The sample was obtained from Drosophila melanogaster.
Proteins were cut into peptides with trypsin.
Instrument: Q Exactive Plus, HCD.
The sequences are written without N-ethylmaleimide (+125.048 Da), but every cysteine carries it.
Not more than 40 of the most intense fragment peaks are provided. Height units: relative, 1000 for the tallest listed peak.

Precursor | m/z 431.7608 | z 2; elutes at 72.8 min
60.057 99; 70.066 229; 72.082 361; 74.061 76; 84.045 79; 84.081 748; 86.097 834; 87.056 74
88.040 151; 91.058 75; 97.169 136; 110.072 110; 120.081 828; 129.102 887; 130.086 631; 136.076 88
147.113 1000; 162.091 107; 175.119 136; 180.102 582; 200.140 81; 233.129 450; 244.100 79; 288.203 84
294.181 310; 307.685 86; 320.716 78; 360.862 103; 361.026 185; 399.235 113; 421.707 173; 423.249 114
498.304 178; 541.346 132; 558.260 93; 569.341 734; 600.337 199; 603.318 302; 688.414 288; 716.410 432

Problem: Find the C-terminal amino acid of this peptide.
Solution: Lysine, written K.

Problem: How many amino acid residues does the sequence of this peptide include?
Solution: Peptide length = 7 residues.

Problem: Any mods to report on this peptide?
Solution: Nope.

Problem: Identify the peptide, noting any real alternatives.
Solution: RLEVAFK [85%]; alternatively another sequence or form [15%]

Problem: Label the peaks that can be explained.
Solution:
147.11 → y1
129.10 → y1-H2O
86.10 → immonium L/I
120.08 → immonium F
84.08 → immonium K-NH3
569.34 → b5
130.09 → y1-NH3
716.41 → b6
72.08 → immonium V
294.18 → y2
688.41 → a6
498.30 → b4
541.35 → a5
423.25 → precursor-NH3²⁺
399.24 → b3
84.05 → immonium E-H2O

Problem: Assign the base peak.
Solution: Peak m/z 147.113 -> y1: the last residue (K), charge 1+.

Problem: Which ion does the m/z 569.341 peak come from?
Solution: The ion b5 gives the peak at m/z 569.341; it corresponds to the first 5 residues (RLEVA), charge 1+.

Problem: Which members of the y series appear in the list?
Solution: y1 and y2.

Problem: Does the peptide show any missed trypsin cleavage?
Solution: Yes, 1; the enzyme did not cut after R1.